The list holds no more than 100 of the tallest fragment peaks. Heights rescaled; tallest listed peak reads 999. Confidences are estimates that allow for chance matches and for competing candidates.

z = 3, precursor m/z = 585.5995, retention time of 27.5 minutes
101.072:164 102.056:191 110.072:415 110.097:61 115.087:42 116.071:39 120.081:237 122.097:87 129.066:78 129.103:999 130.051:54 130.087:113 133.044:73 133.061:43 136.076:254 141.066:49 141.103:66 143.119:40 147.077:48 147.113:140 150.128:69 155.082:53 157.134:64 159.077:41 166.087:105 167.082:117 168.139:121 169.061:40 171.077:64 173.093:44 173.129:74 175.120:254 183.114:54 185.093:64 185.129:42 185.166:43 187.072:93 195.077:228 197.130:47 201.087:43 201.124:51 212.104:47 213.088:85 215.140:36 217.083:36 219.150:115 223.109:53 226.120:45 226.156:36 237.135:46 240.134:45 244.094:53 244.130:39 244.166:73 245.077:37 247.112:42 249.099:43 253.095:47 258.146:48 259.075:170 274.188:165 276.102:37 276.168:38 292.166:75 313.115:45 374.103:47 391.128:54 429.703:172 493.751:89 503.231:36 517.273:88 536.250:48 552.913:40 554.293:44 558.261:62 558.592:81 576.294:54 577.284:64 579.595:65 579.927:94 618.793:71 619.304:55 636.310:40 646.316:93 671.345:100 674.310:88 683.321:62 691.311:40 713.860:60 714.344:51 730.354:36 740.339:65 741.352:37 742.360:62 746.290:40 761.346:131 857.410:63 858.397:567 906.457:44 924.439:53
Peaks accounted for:
| m/z | ion |
|---|---|
| 175.120 | y1 +R |
| 274.188 | y2 +V |
| 517.273 | y4 +NE |
| 646.316 | y5 +E |
| 761.346 | y6 +D |
| 858.397 | y7 +P |
| 429.703 | y7++ |
| 493.751 | y8++ +K |
| 618.793 | y10++ +SY |
| 740.339 | y12++ +DQ |
| 276.102 | b2 +QM(+15.99) |
| 391.128 | b3 +D |
| 674.310 | y11-NH3++ |
| 212.104 | b2-CH4SO |
| 259.075 | b2-NH3 |
| 374.103 | b3-NH3 |
| 101.072 | a1 |
| 579.595 | prec-H2O+++ |
| 102.056 | immonium E |
| 136.076 | immonium Y |
| 579.927 | prec-H2O+++ M+1 |
Top hit: QM(+15.99)DQSYKPDENEVR
Reliability: 99%
Mods: oxidation on M2 | Elemental formula: C71H111N21O29S | Calculated monoisotopic mass: 1753.7577 Da | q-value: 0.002 | Source protein: Bifunctional purine biosynthesis protein ATIC (ATIC, P31939) | Taxon: Homo sapiens | Precursor neutral mass: 1753.777 Da | Peptide ends: one end was not made by the enzyme | Residues whose order the peaks leave open: Q1-M2, S5-Y6, N11-E12

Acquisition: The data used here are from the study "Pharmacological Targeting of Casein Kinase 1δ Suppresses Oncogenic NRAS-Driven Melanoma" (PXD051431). Organism: Homo sapiens. The study asks how oncogenic NRAS Q61 mutants are stabilised in melanoma and identifies CK1δ and the deubiquitinase USP46 as regulators. Tandem affinity purification coupled to mass spectrometry was used to find interactors of FLAG-S-tagged NRAS Q61R and USP46, compared with an empty vector control, in melanoma cells. Conditions of this sample: strain: SK-MEL-103; material: cells; treatment: bait: FLAG-S-NRAS Q61R; extract: tandem affinity purification (anti-FLAG then S-protein). The protein sample was treated with trypsin for digestion. The measurements used Q Exactive as the mass spectrometer and HCD for fragmentation.